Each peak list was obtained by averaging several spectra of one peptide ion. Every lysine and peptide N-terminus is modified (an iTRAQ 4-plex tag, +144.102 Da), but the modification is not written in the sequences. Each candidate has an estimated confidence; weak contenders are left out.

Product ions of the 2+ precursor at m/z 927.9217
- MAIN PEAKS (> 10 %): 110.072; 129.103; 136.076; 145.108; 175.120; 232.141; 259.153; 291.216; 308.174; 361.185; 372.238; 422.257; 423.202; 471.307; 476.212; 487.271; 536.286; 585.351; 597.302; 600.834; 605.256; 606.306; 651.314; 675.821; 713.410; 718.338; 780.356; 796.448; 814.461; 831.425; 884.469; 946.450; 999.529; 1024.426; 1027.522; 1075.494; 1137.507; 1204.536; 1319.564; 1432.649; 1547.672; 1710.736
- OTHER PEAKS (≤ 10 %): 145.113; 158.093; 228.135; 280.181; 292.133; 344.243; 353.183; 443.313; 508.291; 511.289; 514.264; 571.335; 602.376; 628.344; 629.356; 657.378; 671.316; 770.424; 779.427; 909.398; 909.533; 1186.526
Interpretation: YDIDEEDLLEDEGR
Reliability: 99%
Mods: only the fixed ones | Formula: C75[13C]3H119N18[15N]O33 | Theoretical neutral mass: 1853.8289 Da | Explained intensity: 56% | Backbone bonds with an ion: 13 of 13 | Order not shown by the fragments: none
Peak identities: immonium Y at 136.076, intact tag at 145.108, y1-NH3 at 158.093, y1 at 175.120, y2 at 232.141, a1 at 280.181, b1 at 308.174, y3 at 361.185, b2 at 423.202, y4 at 476.212, a3 at 508.291, b3 at 536.286, y5 at 605.256, b4 at 651.314, y6 at 718.338, b5 at 780.356, y7 at 831.425, b6 at 909.398, y8 at 946.450, b7 at 1024.426, y9 at 1075.494, b8 at 1137.507, y10-H2O at 1186.526, y10 at 1204.536, y11 at 1319.564, y12 at 1432.649, y13 at 1547.672

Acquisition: Organism of origin: Plasmodium falciparum. The fragmentation method was HCD.